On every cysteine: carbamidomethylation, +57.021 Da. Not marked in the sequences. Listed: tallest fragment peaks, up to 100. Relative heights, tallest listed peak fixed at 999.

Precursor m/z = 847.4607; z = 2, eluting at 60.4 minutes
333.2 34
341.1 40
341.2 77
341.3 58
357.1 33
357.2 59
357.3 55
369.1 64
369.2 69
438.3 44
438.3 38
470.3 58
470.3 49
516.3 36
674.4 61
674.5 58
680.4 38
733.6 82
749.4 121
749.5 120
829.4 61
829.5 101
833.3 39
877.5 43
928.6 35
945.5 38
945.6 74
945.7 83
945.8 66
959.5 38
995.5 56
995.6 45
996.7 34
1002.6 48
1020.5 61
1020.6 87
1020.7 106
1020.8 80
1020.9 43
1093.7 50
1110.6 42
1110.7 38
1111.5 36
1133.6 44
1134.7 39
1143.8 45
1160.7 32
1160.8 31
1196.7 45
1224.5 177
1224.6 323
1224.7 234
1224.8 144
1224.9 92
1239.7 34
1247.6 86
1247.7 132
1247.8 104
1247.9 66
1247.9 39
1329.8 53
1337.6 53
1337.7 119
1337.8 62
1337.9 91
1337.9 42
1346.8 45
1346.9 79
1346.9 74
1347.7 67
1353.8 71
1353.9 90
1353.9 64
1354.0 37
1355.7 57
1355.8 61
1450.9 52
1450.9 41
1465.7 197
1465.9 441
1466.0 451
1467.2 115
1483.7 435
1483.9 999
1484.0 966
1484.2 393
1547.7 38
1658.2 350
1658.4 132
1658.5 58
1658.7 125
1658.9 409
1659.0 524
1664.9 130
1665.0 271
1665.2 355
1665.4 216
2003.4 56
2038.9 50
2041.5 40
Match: LPHVNIGTIGHVDHGK (tentative, 60%)
Matched peaks:
  1483.9 y14
  1247.7 y12
  749.4 y7
  1020.7 y10
  1353.9 b13
  945.7 b9
  733.6 y14-H2O 2+
  1346.9 y13
  341.2 y3
  1329.8 y13-NH3
  438.3 y4-H2O
  1133.6 y11
  1134.7 y11 isotope
  1547.7 b15
  928.6 b9-NH3

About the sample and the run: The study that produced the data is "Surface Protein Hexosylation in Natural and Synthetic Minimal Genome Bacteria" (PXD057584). Organisms in this study: Mycoplasmoides genitalium G37 and Mycoplasma mycoides subsp. capri str. GM12. Conditions of this sample: strain: JCVI-Syn3A; material: membrane-enriched cell fraction; genotype: synthetic minimal genome; medium: SP4 medium with 3 mg/mL maltose; time: stationary phase; extract: trypsin/Lys-C digest, C18 cleanup. The protein sample was treated with trypsin for digestion. What were the spectra measured on? LTQ Orbitrap Velos Pro. Fragments were measured at unit resolution, so match them within 0.5 m/z.